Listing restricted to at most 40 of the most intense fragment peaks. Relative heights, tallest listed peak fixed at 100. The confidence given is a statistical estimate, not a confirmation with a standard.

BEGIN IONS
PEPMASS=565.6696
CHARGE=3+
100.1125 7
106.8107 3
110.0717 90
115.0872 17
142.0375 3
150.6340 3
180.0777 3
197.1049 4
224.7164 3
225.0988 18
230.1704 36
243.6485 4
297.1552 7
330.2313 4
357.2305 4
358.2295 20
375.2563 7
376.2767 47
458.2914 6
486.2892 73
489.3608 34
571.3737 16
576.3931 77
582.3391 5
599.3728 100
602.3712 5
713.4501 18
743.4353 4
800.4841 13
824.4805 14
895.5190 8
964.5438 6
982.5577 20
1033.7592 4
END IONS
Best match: [TMT6plex]-QQLPQASHSLK[TMT6plex]
Chance of being right: 99%
Formula: C69[13C]8H129N19[15N]2O21 | Calculated mass: 1693.9881 Da | Precursor mass error: -0.7 ppm | Intensity explained: 90% | Cleavages seen: 9 of 10 | Species: Homo sapiens | Precursor neutral mass: 1693.987 Da | Cleavage: one end was not made by the enzyme | Order not fixed by the main ion series: P4-Q5
Ion assignments: 110.0717 imm(H) | 197.1049 internal SH-28 | 225.0988 internal SH | 230.1704 whole tag | 297.1552 internal PQA | 330.2313 a1 | 357.2305 y4^2 | 358.2295 b1 | 376.2767 y1 | 458.2914 a2 | 486.2892 b2 | 489.3608 y2 | 571.3737 a3 | 576.3931 y3 | 599.3728 b3 | 713.4501 y4 | 800.4841 y5 | 824.4805 b5 | 895.5190 b6 | 964.5438 b7-18 | 982.5577 b7

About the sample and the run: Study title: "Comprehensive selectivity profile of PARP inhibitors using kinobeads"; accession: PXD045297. Biological source: Homo sapiens. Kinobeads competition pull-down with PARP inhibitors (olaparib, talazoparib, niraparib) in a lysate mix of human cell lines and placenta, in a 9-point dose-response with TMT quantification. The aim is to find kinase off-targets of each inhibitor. Experimental condition: material: lysate mix of HEK293, K-562, HepG2 cells and placenta; method: kinobeads pull-down, TMT labelled. The protease used was trypsin.